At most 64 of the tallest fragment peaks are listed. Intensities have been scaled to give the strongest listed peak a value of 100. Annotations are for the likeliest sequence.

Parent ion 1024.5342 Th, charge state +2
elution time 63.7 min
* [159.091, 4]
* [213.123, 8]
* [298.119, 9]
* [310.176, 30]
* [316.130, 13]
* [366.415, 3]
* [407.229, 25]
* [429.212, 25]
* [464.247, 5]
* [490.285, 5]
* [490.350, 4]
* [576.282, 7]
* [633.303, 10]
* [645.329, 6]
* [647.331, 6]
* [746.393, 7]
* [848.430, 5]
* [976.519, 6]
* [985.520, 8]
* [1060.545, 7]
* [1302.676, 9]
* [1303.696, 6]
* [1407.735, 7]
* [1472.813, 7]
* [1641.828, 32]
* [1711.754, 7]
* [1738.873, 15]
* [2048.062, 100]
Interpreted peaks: y_2+ at 213.123, y_3+ at 310.176, y_4+ at 407.229, y_5+ at 464.247, y_12+ at 1060.545, y_14+ at 1302.676, b_2+ at 316.130, b_3+ at 429.212, b_4+ at 576.282, b_5+ at 633.303, b_6+ at 746.393, b_16+ at 1641.828, b_17+ at 1738.873, y_11-H2O+ at 985.520, b_2-H2O+ at 298.119, precursor+ at 2048.062, W immonium at 159.091
Shortlist:
1. [+42.0106]-SWLFGINKGPKGEGAGPPPP (0.99)
Modified residues: acetylation on the N-terminus; Explained intensity: 84%; Bond coverage: 10 of 19; Source protein: ATPase family AAA domain-containing protein 3A (ATAD3A, Q9NVI7); Residues: 2-21

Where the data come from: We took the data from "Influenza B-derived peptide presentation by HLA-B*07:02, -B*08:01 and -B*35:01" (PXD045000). organism=Homo sapiens. Conditions of this sample: strain: C1R.B*07:02; material: B-lymphoblastoid cells; genotype: transfected with HLA-B*07:02; treatment: uninfected; extract: HLA class I peptides immunopurified with W6/32 antibody; fraction: pool 5. Enzyme field: none; sample not digested. Run on Q Exactive.